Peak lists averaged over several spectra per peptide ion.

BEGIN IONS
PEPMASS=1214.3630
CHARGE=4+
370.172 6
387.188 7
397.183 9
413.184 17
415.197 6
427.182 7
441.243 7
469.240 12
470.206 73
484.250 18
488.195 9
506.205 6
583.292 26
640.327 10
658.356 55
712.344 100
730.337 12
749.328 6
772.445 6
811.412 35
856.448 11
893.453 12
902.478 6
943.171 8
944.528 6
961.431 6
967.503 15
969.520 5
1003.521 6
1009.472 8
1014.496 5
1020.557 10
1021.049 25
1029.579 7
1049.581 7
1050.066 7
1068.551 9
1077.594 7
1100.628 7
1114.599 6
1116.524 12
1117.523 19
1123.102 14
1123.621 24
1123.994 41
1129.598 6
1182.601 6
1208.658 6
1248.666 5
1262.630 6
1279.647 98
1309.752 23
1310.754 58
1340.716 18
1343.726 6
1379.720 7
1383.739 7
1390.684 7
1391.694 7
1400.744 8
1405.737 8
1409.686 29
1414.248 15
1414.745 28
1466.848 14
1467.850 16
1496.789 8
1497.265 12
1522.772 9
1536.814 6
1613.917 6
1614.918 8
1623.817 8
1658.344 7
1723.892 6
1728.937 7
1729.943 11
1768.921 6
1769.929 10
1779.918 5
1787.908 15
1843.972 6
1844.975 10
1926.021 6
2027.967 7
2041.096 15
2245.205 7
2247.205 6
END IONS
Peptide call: C(+39.99)GIVGLPNVGKSTLFNALTKAGIEAAN(+0.98)FPFC(+57.02)TIEPNTGVVPMPDPR, likely, 75% or C(+39.99)GIVGLPNVGKSTLFNALTKAGIEAANFPFC(+57.02)TIEPN(+0.98)TGVVPMPDPR, unlikely, 10% or C(+39.99)GIVGLPNVGKSTLFN(+0.98)ALTKAGIEAANFPFC(+57.02)TIEPNTGVVPMPDPR, unlikely, 5%
The fragments leave the site open.
Source protein: Ribosome-binding ATPase YchF (ychF, P0ABU2)
Fragment ions, taking the likeliest candidate: 370.172 (y3-NH3), 413.184 (b4), 469.240 (int PNTGV), 470.206 (b5), 484.250 (y4), 506.205 (int PFC(+57.02)T), 583.292 (b6), 640.327 (y12++), 712.344 (y6), 811.412 (y7), 856.448 (b17++), 893.453 (b9), 967.503 (y9), 1068.551 (y10), 1182.601 (y11), 1262.630 (y12-NH3), 1279.647 (y12), 1379.720 (b14), 1390.684 (y13-H2O), 1391.694 (y13-H2O 13C), 1405.737 (b28-H2O++), 1414.745 (b28++), 1536.814 (b30++), 1623.817 (b16-NH3), 1658.344 (b32-H2O++), 1723.892 (b33++), 1926.021 (b19)

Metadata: This one is from Escherichia coli. Fragmented using HCD.